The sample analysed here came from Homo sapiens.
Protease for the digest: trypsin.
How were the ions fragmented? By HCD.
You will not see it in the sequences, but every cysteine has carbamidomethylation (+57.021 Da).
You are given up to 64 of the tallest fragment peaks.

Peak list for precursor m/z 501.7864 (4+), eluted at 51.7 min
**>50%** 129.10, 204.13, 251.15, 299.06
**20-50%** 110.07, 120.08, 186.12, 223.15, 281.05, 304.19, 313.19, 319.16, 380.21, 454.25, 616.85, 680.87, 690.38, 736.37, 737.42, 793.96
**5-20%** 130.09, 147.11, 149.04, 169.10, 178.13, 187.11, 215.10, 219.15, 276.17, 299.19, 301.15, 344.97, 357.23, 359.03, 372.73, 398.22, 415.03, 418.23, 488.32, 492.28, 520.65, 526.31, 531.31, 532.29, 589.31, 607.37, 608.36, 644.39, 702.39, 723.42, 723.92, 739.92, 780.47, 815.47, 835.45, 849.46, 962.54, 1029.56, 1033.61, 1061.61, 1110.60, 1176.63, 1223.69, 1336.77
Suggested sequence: HLFKVFGIRFDILVDGK [99%]
Calculated monoisotopic mass: 2003.1357 Da; Bond coverage: 11 of 16; Observed mass: 2003.116 Da
Assigned peaks: 110.07 -> imm H | 120.08 -> imm F | 129.10 -> y1-H2O | 130.09 -> y1-NH3 | 147.11 -> y1 | 186.12 -> y2-H2O | 187.11 -> y2-NH3 | 204.13 -> y2 | 215.10 -> internal-VD | 223.15 -> a2 | 251.15 -> b2 | 276.17 -> internal-FK | 301.15 -> y3-H2O | 304.19 -> b5-H2O^2 | 313.19 -> b5^2 | 319.16 -> y3 | 380.21 -> b3-H2O | 398.22 -> b3 | 418.23 -> y4 | 454.25 -> b11^3 | 488.32 -> internal-LFKV | 526.31 -> b4 | 531.31 -> y5 | 607.37 -> b5-H2O | 616.85 -> y11^2 | 644.39 -> y6 | 680.87 -> b11^2 | 690.38 -> y12^2 | 737.42 -> b12^2 | 739.92 -> y13^2 | 793.96 -> b13^2